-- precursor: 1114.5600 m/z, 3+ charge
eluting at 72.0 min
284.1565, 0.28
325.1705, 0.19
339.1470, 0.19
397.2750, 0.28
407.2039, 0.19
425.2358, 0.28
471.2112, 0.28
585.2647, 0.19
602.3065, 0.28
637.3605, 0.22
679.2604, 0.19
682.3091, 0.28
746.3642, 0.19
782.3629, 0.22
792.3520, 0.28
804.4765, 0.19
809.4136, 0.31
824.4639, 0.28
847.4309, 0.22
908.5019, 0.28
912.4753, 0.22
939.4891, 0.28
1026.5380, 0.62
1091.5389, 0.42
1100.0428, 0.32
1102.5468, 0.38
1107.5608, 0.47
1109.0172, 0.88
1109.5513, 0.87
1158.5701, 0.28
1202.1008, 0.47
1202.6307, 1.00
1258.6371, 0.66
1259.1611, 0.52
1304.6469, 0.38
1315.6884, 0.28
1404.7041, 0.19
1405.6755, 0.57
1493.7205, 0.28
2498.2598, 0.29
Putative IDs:
  LNQNDQLLSVPDVINC(+57.02)LTTTYDGLEQLHK	very likely, 90%
Theoretical neutral mass: 3340.6609 Da
Mass error: -0.8 ppm
Bond coverage: 10 of 28
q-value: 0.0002
Source protein: Utrophin (Utrn, E9Q6R7)
Residues: 2893-2921
Species: Mus musculus
Residues whose order the peaks leave open: L1-Q3, N4-D5, Q6-L7, V10-L17, Y21-D22, G23-K29
Fragment ions: 425.2358 is int(PDVI), 585.2647 is b5, 602.3065 is y10^2, 824.4639 is y7, 939.4891 is b8, 1026.5380 is b9, 1100.0428 is y19-H2O^2, 1102.5468 is y9, 1107.5608 is b10-H2O, 1158.5701 is y20^2, 1202.1008 is y21^2, 1258.6371 is y22^2, 1304.6469 is y11, 1405.6755 is y12, 1493.7205 is y26^2, 2498.2598 is y22-H2O

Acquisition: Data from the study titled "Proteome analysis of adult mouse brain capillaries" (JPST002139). Sample species: Mus musculus. Sample details: time: adult. The peptides come from proteins digested with trypsin. Which instrument? TripleTOF 5600.